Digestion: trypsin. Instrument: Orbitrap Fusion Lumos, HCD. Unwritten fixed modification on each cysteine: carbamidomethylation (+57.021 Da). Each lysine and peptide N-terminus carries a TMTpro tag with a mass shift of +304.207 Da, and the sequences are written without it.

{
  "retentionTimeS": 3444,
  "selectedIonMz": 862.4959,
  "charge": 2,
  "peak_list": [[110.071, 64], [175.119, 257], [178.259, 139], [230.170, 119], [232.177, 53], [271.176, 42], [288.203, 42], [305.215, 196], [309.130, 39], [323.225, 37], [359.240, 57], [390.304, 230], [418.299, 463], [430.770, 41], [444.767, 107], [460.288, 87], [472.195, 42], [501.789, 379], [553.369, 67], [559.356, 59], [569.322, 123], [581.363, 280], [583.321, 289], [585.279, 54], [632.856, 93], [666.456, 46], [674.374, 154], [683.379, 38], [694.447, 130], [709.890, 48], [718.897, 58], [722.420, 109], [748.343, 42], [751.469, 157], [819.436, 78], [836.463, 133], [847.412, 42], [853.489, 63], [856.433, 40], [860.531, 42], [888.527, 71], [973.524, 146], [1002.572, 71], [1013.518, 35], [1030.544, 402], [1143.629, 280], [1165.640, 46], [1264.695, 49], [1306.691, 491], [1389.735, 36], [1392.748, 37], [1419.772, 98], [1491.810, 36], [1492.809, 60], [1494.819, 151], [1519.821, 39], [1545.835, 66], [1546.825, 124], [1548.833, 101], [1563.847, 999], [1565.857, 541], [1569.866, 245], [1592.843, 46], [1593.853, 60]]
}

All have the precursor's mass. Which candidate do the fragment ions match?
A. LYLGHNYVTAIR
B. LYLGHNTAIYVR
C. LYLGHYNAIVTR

A: LYLGHNYVTAIR.

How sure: high
Assignments: y1 (175.12) | y2 (288.20) | y3 (359.24) | y4 (460.29) | y5 (559.36) | y6 (722.42) | y7 (836.46) | y8 (973.52) | y9 (1030.54) | y10 (1143.63) | y11 (1306.69) | b1 (418.30) | b2 (581.36) | b3 (694.45) | b4 (751.47) | b5 (888.53) | b6 (1002.57) | b6++ (501.79) | b7 (1165.64) | b7++ (583.32) | b8 (1264.70) | b8++ (632.86) | b9++ (683.38) | b10++ (718.90) | y2-NH3 (271.18) | y7-NH3 (819.44) | y9-NH3 (1013.52) | b9-H2O++ (674.37) | b10-NH3 (1419.77) | b10-H2O++ (709.89) | a1 (390.30) | a2 (553.37) | a3 (666.46) | a5 (860.53) | p-H2O++ (853.49) | internal GHN (309.13) | internal GHNY (472.20) | immonium H (110.07) | intact tag (305.22)